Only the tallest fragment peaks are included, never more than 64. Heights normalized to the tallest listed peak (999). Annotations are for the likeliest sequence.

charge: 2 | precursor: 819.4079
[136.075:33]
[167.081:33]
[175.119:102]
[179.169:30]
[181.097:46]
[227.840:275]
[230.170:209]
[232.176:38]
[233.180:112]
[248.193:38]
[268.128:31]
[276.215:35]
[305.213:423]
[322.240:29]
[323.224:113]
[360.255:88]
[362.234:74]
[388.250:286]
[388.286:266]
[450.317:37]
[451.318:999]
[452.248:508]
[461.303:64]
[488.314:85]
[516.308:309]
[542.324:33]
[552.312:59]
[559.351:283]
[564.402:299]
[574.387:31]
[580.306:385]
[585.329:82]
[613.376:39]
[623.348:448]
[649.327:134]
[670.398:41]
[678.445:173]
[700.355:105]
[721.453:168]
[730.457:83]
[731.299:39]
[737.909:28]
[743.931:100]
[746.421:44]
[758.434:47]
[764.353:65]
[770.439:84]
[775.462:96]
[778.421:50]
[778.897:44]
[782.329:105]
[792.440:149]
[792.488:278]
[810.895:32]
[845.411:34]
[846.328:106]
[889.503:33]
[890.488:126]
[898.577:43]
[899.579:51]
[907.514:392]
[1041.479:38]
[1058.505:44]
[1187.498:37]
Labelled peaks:
451.318  y1 +K(tmtpro)
564.402  y2 +I
678.445  y3 +N
792.488  y4 +N
907.514  y5 +D
1058.505  y6 +C(triox)
452.248  b1 +(tmtpro)-M(ox)
580.306  b2 +Q
731.299  b3 +C(triox)
846.328  b4 +D
1187.498  b7 +NNI
775.462  y4-NH3
889.503  y5-H2O
890.488  y5-NH3
1041.479  y6-NH3
516.308  b2-CH4SO
782.329  b4-CH4SO
552.312  a2
810.895  prec-NH3²⁺
305.213  whole tag
Leading candidate: (tmtpro)-M(ox)QC(triox)DNNIK(tmtpro) [0.90]
PTMs: a TMTpro tag on the N-terminus, oxidation on M1, trioxidation on C3 and a TMTpro tag on K8 | Calculated monoisotopic mass: 1636.8046 Da | Mass error: -2.0 ppm | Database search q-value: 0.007 | Protein: Shugoshin 2 (SGO2, Q562F6) | Protein positions: 174-181 | Protein's organism: Homo sapiens | Precursor neutral mass: 1636.801 Da

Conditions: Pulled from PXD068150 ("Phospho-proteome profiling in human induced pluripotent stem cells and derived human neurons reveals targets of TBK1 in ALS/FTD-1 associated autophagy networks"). Organism(s): Homo sapiens. The sample: method: TMTpro 18-plex, Orbitrap HCD MS2. Cleavage enzyme: trypsin. Dissociation method: HCD.